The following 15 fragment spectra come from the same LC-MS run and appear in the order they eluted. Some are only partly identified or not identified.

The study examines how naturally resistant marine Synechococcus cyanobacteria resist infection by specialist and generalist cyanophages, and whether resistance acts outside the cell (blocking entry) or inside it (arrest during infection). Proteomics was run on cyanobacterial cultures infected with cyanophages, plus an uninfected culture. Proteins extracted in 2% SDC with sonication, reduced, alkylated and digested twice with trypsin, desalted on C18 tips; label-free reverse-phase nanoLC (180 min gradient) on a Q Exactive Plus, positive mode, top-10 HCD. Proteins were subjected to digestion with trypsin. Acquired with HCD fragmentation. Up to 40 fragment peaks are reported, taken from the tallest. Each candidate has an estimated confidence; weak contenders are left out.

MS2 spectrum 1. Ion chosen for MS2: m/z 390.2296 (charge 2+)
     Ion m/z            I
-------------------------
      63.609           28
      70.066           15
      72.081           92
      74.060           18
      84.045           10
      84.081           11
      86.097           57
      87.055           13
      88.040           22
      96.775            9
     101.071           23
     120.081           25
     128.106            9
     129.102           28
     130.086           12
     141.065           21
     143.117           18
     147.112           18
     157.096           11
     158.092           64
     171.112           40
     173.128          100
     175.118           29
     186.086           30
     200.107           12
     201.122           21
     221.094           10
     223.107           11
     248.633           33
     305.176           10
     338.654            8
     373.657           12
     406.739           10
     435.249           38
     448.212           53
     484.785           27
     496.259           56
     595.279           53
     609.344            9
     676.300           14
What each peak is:
175.118  y1
496.259  y4
248.633  y4(2+)
609.344  y5
305.176  y5(2+)
171.112  b2
158.092  y1-NH3
143.117  a2
70.066  Imm-P
72.081  Imm-V
86.097  Imm-L/I
Match: VALPHSR
Certainty: 0.75
Competing matches: -

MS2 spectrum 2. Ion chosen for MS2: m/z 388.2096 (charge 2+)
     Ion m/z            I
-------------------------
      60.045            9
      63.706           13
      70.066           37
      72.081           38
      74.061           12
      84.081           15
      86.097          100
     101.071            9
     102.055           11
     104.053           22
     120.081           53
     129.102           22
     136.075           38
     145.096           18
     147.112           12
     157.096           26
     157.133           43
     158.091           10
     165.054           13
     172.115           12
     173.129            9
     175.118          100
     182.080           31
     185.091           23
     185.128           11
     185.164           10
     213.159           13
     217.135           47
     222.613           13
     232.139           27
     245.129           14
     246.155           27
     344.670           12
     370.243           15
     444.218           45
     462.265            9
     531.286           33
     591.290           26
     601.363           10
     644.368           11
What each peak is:
175.118  y1
246.155  y2
531.286  y5
644.368  y6
245.129  b2
158.091  y1-NH3
217.135  a2
157.133  LA-CO internal
185.128  LA internal
72.081  Imm-V
86.097  Imm-L/I
104.053  Imm-M
Match: MLAVDAR
Certainty: 0.70
Competing matches: MLGIDAR (confidence 0.20)
The fragments do not clearly separate these candidates.

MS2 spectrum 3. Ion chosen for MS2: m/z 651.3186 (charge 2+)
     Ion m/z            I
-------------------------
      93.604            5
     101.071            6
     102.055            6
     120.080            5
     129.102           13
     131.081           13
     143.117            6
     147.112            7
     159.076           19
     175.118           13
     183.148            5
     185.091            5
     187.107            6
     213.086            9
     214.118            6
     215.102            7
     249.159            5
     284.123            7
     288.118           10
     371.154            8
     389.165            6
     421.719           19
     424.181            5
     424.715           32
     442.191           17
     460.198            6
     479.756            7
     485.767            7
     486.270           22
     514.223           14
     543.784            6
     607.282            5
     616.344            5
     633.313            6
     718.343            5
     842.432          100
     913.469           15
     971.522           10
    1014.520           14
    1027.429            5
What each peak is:
175.118  y1
616.344  y5
842.432  y7
421.719  y7(2+)
913.469  y8
1014.520  y9
159.076  b2
288.118  b3
389.165  b4
460.198  b5
371.154  b4-H2O
442.191  b5-H2O
131.081  a2
101.071  Imm-Q
102.055  Imm-E
Match: SAETAPELQEAR
Certainty: 0.99
Competing matches: -
Mods: none

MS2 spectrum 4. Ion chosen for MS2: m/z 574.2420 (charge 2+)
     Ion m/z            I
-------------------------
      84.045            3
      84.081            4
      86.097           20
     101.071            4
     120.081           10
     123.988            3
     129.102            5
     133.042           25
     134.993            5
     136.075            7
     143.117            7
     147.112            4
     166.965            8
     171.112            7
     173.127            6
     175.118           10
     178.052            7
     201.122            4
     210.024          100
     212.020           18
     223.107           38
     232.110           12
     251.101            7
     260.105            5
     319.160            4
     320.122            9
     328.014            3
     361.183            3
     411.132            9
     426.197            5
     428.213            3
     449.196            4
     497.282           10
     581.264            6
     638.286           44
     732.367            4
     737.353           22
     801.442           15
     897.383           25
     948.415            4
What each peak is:
175.118  y1
361.183  y3
581.264  y5
638.286  y6
737.353  y7
897.383  y8
449.196  y8(2+)
251.101  b2
411.132  b3
223.107  a2
84.045  Imm-E-H2O
133.042  Imm-C(cam)
136.075  Imm-Y
Match: SYC(cam)VGGYGER
Certainty: 0.99
Competing matches: -
Mods: carbamidomethylation on C3

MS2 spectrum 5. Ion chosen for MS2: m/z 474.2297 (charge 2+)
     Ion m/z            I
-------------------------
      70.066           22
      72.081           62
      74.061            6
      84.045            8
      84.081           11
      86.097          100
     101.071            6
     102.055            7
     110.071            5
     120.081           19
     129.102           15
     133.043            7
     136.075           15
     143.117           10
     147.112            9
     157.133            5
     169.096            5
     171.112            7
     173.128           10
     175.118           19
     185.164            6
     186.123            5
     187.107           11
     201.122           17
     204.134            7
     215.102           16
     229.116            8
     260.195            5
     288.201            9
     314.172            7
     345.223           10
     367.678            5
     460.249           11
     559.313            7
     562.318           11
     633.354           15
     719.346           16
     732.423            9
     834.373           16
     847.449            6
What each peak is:
175.118  y1
288.201  y2
345.223  y3
460.249  y4
559.313  y5
719.346  y6
834.373  y7
229.116  b2
201.122  a2
143.117  GL-CO internal
171.112  GL internal
187.107  VD-CO internal
215.102  VD internal
72.081  Imm-V
86.097  Imm-L/I
133.043  Imm-C(cam)
Match: IDC(cam)VDGLR
Certainty: 0.90
Competing matches: -
Mods: carbamidomethylation on C3

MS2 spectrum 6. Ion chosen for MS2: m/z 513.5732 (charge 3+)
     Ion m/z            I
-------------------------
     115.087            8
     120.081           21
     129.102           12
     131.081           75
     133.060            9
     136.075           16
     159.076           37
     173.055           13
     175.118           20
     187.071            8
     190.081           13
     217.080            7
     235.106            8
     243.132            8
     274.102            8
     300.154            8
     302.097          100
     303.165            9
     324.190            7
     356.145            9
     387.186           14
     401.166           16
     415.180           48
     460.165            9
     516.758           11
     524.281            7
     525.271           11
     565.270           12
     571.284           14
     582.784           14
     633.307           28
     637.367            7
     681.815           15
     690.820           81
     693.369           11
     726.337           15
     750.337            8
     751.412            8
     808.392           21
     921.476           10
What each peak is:
175.118  y1
565.270  y4
693.369  y5
808.392  y6
921.476  y7
525.271  y8(2+)
582.784  y9(2+)
633.307  y10(2+)
690.820  y11(2+)
726.337  y12(2+)
159.076  b2
274.102  b3
516.758  y8-NH3(2+)
681.815  y11-H2O(2+)
131.081  a2
187.071  AD internal
217.080  DT internal
460.165  DTDQ internal
120.081  Imm-F
Match: SADTDQIDKFNER
Certainty: 0.99
Competing matches: -
Mods: none

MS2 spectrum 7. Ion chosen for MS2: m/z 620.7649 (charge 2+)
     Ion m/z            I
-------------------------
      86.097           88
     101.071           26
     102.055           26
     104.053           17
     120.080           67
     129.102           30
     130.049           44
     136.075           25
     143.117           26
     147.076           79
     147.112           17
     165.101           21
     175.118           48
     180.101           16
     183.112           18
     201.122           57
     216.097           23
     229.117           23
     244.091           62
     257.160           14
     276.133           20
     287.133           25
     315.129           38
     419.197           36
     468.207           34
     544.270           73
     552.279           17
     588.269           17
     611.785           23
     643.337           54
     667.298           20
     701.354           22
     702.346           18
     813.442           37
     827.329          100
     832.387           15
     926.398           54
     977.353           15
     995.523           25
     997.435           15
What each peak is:
175.118  y1
552.279  y4
667.298  y5
827.329  y6
926.398  y7
997.435  y8
244.091  b3
315.129  b4
287.133  y2-NH3
216.097  a3
102.055  Imm-E
120.080  Imm-F
Match: GDAAVC(cam)DFTER
Certainty: 0.99
Competing matches: -
Mods: carbamidomethylation on C6

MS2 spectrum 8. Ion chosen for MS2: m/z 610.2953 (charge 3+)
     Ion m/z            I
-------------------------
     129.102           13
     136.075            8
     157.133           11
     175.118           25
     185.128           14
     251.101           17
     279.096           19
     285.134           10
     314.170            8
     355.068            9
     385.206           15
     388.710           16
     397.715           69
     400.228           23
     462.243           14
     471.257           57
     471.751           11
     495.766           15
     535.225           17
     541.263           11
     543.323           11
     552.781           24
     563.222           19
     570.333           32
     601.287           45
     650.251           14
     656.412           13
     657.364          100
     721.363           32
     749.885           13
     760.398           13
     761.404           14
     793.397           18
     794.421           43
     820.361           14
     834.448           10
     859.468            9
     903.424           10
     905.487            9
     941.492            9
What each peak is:
175.118  y1
543.323  y5
656.412  y6
749.885  y14(2+)
793.397  y15(2+)
761.404  y15-CH4SO(2+)
Match: GGESSTEAM(ox)HAVLGTPLR
Certainty: 0.90
Competing matches: -
Mods: oxidation on M9

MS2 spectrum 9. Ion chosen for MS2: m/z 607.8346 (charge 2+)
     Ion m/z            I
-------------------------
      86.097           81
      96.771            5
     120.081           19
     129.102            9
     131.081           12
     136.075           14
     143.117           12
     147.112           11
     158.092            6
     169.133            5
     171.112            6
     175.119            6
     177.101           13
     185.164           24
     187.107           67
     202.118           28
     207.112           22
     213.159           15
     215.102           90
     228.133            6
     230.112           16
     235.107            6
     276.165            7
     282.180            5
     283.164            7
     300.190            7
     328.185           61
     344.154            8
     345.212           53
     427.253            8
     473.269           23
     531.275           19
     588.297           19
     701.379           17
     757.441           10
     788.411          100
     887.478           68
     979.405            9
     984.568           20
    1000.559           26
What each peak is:
147.112  y1
345.212  y3
473.269  y5
588.297  y6
701.379  y7
788.411  y8
887.478  y9
1000.559  y10
215.102  b2
328.185  b3
427.253  b4
129.102  y1-H2O
187.107  a2
300.190  a3
185.164  VI-CO internal
213.159  VI internal
86.097  Imm-L/I
Match: DVIVSIDGAPTK
Certainty: 0.99
Competing matches: -
Mods: none

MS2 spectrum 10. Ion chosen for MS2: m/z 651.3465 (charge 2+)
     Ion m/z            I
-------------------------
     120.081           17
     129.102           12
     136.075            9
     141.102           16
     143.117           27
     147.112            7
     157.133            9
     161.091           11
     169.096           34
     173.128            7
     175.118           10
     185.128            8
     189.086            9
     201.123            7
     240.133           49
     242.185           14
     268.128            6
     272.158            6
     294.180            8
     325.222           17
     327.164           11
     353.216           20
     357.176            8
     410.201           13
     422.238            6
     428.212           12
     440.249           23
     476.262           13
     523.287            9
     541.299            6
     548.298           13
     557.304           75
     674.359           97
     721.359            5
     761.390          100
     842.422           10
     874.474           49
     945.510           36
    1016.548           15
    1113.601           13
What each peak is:
175.118  y1
476.262  y4
674.359  y6
761.390  y7
874.474  y8
945.510  y9
1016.548  y10
1113.601  y11
557.304  y11(2+)
189.086  b2
357.176  b4
428.212  b5
541.299  b6
548.298  y11-H2O(2+)
268.128  b3-H2O
410.201  b5-H2O
523.287  b6-H2O
161.091  a2
141.102  PA-CO internal
157.133  AL-CO internal
169.096  PA internal
173.128  LS-CO internal
185.128  AL internal
201.123  LS internal
240.133  PAA internal
272.158  ALS internal
327.164  SPAA internal
353.216  PAAL internal
440.249  PAALS internal
120.081  Imm-F
Match: TSPAALSPTPFGR
Certainty: 0.99
Competing matches: -
Mods: none

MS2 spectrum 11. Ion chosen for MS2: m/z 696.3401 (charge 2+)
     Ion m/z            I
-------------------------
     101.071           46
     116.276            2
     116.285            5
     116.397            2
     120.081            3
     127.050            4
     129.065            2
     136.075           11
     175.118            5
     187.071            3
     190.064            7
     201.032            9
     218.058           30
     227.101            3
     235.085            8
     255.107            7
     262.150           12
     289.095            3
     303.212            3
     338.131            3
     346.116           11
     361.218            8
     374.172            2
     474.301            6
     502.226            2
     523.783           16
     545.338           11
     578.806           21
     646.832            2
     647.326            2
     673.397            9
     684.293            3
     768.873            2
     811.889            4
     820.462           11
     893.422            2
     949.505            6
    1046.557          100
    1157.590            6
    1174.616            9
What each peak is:
175.118  y1
262.150  y2
361.218  y3
474.301  y4
545.338  y5
673.397  y6
820.462  y7
949.505  y8
1046.557  y9
523.783  y9(2+)
1174.616  y10
218.058  b2
346.116  b3
1157.590  y10-NH3
578.806  y10-H2O(2+)
190.064  a2
227.101  PE internal
289.095  C(cam)Q internal
374.172  PEF internal
502.226  QPEF internal
101.071  Imm-Q
120.081  Imm-F
Match: GC(cam)QPEFQALVSR
Certainty: 0.99
Competing matches: -
Mods: carbamidomethylation on C2

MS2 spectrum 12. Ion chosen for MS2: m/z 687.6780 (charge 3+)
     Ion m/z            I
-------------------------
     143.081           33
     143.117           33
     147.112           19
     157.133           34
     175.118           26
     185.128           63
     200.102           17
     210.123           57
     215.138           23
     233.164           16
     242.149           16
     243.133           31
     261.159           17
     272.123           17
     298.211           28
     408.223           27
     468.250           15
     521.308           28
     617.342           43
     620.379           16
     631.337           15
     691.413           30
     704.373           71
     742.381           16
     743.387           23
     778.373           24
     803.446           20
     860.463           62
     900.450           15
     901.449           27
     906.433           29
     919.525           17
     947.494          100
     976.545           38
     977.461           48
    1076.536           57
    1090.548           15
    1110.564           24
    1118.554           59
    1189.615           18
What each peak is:
147.112  y1
631.337  y5
778.373  y6
906.433  y7
977.461  y8
1090.548  y9
143.081  b2
272.123  b3
Match: AAETLIDEQIAQM(ox)DQQLK
Certainty: 0.90
Competing matches: -
Mods: oxidation on M13
Probably co-isolated: ALLESGVSPMTLR/2 at m/z 687.38, with y1 175.118, b2 185.128, b3 298.211, y5 617.342, y6 704.373, y7 803.446, y8 860.463, y9 947.494, y10 1076.536, y11 1189.615

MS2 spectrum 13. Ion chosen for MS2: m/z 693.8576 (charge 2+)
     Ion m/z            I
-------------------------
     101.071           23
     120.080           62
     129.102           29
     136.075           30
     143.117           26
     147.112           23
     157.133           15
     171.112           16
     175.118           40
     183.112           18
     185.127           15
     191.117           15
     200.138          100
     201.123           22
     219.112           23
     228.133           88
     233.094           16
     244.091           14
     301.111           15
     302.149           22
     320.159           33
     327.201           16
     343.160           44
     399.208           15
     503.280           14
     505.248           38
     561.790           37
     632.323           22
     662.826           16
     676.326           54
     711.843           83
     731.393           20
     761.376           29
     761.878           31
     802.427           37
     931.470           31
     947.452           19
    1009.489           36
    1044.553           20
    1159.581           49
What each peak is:
147.112  y1
503.280  y5
632.323  y6
731.393  y7
802.427  y8
931.470  y9
1044.553  y10
1159.581  y11
228.133  b2
343.160  b3
129.102  y1-H2O
200.138  a2
Match: NLDLEAVEEGAVK
Certainty: 0.99
Competing matches: -
Mods: none

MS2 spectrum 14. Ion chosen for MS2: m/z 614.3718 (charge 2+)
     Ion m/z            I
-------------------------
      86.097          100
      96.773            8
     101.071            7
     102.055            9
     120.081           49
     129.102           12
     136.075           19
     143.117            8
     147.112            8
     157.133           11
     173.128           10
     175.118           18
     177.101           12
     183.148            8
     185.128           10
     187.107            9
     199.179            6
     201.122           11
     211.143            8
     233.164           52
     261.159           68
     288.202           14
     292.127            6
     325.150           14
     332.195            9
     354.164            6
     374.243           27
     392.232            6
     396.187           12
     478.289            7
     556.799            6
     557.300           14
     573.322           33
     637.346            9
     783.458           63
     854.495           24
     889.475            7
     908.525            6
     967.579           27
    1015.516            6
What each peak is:
147.112  y1
573.322  y5
783.458  y7
392.232  y7(2+)
854.495  y8
967.579  y9
261.159  b2
374.243  b3
129.102  y1-H2O
233.164  a2
157.133  LA-CO internal
183.148  PL-CO internal
185.128  LA internal
211.143  PL internal
332.195  FLA internal
86.097  Imm-L/I
102.055  Imm-E
120.081  Imm-F
Match: IFLAPLPVETK
Certainty: 0.99
Competing matches: -
Mods: none

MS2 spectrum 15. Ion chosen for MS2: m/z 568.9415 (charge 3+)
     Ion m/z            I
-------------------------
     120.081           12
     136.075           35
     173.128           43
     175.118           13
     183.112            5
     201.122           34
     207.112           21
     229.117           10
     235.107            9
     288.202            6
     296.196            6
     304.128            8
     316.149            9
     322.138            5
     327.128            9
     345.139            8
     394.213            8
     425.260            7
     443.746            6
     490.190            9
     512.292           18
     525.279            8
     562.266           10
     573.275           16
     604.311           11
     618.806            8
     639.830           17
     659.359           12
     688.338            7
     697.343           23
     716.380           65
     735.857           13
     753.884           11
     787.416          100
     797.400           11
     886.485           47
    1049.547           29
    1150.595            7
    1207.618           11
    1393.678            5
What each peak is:
175.118  y1
573.275  y4
562.266  y9(2+)
618.806  y10(2+)
735.857  y12(2+)
235.107  b2
322.138  b3
304.128  b3-H2O
207.112  a2
120.081  Imm-F
136.075  Imm-Y
Match: AYSFLGQDHLPWDR
Certainty: 0.90
Competing matches: -
Mods: none